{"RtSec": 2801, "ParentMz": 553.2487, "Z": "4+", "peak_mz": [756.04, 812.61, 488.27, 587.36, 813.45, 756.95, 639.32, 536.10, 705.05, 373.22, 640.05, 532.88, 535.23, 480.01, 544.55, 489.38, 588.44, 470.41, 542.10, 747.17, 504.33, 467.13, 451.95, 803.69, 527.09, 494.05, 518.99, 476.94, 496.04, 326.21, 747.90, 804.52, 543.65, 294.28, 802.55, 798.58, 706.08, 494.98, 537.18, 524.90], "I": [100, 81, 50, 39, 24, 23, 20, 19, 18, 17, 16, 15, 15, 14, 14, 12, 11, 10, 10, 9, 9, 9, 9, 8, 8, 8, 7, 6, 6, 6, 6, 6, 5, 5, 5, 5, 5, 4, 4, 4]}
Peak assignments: y5 2+ at 294.28 | b3 at 326.21 | y3 at 373.22 | b8 2+ at 467.13 | y12 3+ or y4-H2O at 470.41 | y4 at 488.27 | y4 13C at 489.38 | b13 3+ at 504.33 | b9 2+ at 524.90 | b14 3+ at 542.10 | y5 at 587.36 | y5 13C at 588.44 | y11 2+ at 639.32 | y12 2+ at 705.05 | b13 2+ at 756.04 | b14 2+ at 812.61
Candidates:
  STHMTDEMDKYGNIVDPEK (99%)
Modified residues: none
Chemical formula: C92H144N24O35S2
Calculated monoisotopic mass: 2208.9667 Da
Explained intensity: 63%
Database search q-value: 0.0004
Species: Butyrivibrio fibrisolvens
Precursor neutral mass: 2208.966 Da
Stretches of unproven order: S1-H3, M4-E7, K10-N13, P17-K19

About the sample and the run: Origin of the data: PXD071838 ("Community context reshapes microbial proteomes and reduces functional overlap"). Proteolysis: trypsin. Fragmentation was done with CID. Low-resolution MS/MS; allow 0.5 m/z on fragment masses.